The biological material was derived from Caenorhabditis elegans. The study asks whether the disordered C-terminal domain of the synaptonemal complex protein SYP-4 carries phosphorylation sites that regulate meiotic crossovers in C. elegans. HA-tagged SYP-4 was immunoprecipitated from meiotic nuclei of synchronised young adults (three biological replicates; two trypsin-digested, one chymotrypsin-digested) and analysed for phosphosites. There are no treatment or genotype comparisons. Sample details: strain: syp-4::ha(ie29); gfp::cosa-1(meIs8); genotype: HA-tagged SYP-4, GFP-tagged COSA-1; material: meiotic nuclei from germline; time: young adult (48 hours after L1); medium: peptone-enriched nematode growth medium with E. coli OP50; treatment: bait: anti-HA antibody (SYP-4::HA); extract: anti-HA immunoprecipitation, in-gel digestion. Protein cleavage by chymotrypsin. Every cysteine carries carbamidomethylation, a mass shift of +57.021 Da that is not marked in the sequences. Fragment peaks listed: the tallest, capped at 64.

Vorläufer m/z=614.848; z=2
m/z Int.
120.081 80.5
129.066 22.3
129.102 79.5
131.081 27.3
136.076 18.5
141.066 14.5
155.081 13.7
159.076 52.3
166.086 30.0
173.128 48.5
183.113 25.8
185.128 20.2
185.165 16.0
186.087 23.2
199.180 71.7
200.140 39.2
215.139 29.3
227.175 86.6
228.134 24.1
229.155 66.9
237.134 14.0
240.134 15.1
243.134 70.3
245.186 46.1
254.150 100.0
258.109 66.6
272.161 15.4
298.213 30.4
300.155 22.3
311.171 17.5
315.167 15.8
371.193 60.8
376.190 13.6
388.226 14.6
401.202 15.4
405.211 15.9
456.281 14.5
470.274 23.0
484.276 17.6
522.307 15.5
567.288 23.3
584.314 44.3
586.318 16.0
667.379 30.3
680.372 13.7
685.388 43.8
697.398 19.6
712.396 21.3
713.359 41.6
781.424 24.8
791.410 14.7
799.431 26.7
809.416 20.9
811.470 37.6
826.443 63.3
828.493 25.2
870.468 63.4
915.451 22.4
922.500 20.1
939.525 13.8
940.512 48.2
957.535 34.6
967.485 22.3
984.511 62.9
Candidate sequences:
* ASLEGKVNANLL | 99%
Chemical formula: C53H93N15O18; Monoisotopic mass: 1227.6823 Da; Matched intensity: 39%; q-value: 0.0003; Protein: ATP-dependent RNA helicase (B0511.6, O61815); Location: 69-80; Order taken from the database: A1-S2, G5-K6
Peak annotations: a2+ = 131.081 | b2-H2O+ = 141.066 | b2+ = 159.076 | y2-H2O+ = 227.175 | y2+ = 245.186 | b3-H2O+ = 254.150 | b3+ = 272.161 | int. LEG = 300.155 | int. EGK = 315.167 | b4+ = 401.202 | b6+ = 586.318 | b7-H2O+ = 667.379 | b7+ = 685.388 | b8-H2O+ = 781.424 | b8+ = 799.431 | y8-NH3+ = 811.470 | y8+ = 828.493 | b9+ = 870.468 | y9-H2O+ = 939.525 | y9-NH3+ = 940.512 | y9+ = 957.535 | b10-NH3+ = 967.485 | b10+ = 984.511